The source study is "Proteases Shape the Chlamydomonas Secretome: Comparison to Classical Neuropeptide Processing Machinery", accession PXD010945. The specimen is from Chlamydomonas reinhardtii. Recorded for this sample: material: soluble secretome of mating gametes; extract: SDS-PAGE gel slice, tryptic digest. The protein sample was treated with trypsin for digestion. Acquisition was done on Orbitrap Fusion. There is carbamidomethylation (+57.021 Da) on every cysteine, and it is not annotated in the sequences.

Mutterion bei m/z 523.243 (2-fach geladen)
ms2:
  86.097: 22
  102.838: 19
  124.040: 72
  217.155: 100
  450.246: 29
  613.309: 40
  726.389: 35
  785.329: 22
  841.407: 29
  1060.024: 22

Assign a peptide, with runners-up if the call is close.
GM[Oxidation]DLYFQR
Assignment confidence: near certain

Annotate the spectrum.
86.097: imm(L/I), 450.246: y3+, 613.309: y4+, 726.389: y5+, 841.407: y6+

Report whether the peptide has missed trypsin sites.
No, none.